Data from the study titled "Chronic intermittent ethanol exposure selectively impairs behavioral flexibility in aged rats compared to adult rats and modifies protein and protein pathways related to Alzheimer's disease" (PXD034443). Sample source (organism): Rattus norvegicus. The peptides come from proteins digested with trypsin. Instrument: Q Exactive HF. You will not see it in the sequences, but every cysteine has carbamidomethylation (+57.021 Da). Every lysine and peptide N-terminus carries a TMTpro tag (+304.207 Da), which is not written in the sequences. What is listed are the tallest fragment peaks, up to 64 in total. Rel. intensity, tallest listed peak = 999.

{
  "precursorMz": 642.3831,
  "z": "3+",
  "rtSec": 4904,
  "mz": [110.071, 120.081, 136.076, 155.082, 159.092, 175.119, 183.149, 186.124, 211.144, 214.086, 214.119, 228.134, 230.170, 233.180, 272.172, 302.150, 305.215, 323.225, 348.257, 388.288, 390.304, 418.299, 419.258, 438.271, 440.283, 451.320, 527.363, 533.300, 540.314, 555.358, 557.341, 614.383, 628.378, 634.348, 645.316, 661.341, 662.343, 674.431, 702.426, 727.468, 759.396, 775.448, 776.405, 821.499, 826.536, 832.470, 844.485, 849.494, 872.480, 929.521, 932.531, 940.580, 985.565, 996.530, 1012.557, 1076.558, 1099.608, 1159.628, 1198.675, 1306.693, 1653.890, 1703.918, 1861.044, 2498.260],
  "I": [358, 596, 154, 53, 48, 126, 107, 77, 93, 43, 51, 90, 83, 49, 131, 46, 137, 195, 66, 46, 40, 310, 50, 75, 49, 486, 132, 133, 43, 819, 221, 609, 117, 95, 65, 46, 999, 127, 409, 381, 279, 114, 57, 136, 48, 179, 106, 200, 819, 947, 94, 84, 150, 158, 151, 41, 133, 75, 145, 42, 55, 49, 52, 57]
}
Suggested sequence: NNEPLINVLYK
Confidence in the match: 0.99
Other candidates: none close
Formula: C76[13C]14H147N17[15N]4O24 | Calculated monoisotopic mass: 1924.1279 Da | Error: -0.2 ppm | Matched intensity: 41% | Cleavages seen: 10 of 10 | Taxon: Rattus norvegicus | Precursor neutral mass: 1924.127 Da | Residues the ladder does not order: none
Peaks accounted for:
m/z 136.08: imm Y
m/z 305.22: whole tag
m/z 419.26: b1
m/z 438.27: internal-PLIN
m/z 451.32: y1
m/z 533.30: b2
m/z 614.38: y2
m/z 634.35: a3
m/z 645.32: b3-NH3
m/z 662.34: b3
m/z 727.47: y3
m/z 759.40: b4
m/z 826.54: y4
m/z 844.49: a5
m/z 872.48: b5
m/z 940.58: y5
m/z 985.57: b6
m/z 1099.61: b7
m/z 1198.68: b8